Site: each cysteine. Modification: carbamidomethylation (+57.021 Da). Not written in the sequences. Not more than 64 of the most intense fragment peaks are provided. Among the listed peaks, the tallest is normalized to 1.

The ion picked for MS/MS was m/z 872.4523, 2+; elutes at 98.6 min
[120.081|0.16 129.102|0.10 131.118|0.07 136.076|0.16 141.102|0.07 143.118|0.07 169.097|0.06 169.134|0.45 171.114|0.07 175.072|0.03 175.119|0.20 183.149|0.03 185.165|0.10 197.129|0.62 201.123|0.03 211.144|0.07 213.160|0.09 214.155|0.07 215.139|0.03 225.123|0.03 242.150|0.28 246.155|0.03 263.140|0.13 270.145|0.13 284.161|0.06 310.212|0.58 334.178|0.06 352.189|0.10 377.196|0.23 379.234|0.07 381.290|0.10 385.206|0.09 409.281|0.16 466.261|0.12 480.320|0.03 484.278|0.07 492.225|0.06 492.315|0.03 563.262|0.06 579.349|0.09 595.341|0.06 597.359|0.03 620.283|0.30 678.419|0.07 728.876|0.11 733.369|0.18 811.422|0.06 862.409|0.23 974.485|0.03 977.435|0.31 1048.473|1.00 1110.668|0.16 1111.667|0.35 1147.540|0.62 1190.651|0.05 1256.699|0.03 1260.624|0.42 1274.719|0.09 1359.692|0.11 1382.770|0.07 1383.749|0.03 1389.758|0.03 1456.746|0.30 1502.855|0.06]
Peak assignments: 143.118 -> internal-VA-CO, 169.134 -> internal-PV-CO, 171.114 -> internal-VA, 175.072 -> b2, 175.119 -> y1, 183.149 -> internal-LP-CO, 185.165 -> internal-VL-CO, 197.129 -> internal-PV, 201.123 -> internal-SL, 211.144 -> internal-LP, 213.160 -> internal-VL, 242.150 -> internal-LGA, 246.155 -> y2, 270.145 -> b3-H2O, 310.212 -> internal-LPV, 377.196 -> y3, 385.206 -> b4, 409.281 -> internal-PVLV, 466.261 -> b5-H2O, 480.320 -> internal-PVLVA, 484.278 -> b5, 492.225 -> y4, 563.262 -> y5, 579.349 -> b6-H2O, 595.341 -> internal-PVLVAD, 597.359 -> b6, 620.283 -> y6, 678.419 -> b7-H2O, 728.876 -> y14^2, 733.369 -> y7, 862.409 -> y8, 977.435 -> y9, 1048.473 -> y10, 1147.540 -> y11, 1260.624 -> y12, 1359.692 -> y13, 1456.746 -> y14
Proposed peptide: SSLPVLVADELGADMAR
Estimated probability: 99%
Lower-ranked matches: none
Calculated monoisotopic mass: 1742.8873 Da
Explained intensity: 77%
Protein: Isoquinoline 1-oxidoreductase, beta subunit (iorB, Q1D2Y3)
Precursor neutral mass: 1742.890 Da
Order not fixed by the main ion series: none

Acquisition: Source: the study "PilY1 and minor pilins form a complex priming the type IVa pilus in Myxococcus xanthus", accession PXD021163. The analysed material came from Myxococcus xanthus DK 1622. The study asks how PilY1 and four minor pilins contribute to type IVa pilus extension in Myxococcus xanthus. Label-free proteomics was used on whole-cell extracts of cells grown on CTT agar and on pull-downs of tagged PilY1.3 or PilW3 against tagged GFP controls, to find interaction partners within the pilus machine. Proteins were cut into peptides with trypsin. Which instrument? Q Exactive.